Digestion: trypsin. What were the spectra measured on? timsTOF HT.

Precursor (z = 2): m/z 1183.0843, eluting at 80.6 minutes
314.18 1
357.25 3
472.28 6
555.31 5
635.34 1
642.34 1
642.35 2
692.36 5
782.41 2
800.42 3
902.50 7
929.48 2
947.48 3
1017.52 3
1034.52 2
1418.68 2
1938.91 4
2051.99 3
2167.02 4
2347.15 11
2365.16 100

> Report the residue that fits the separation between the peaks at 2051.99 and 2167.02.
Taking the difference yields 115.03, in agreement with aspartate (D), residue mass 115.03.

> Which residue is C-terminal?
K, that is, lysine.

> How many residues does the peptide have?
Residue count: 22.

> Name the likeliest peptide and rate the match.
{"VVDLQSGTFSDAQDPLGYDPLK": "99%"}

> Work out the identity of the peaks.
- b3, 314.18
- y3, 357.25
- y4, 472.28
- b5, 555.31
- y5, 635.34
- b6, 642.35
- y6, 692.36
- b8-H2O, 782.41
- b8, 800.42
- y8, 902.50
- b9-H2O, 929.48
- b9, 947.48
- y9, 1017.52
- b10, 1034.52
- y13, 1418.68
- y18, 1938.91
- y19, 2051.99
- y20, 2167.02
- precursor, 2365.16

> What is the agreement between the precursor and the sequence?
Calc. m/z 1183.0815, error +2.3 ppm.

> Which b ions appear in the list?
b3, b5, b6, b8, b9 and b10.

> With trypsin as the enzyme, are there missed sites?
There are none.

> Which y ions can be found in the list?
y3, y4, y5, y6, y8, y9, y13, y18, y19 and y20.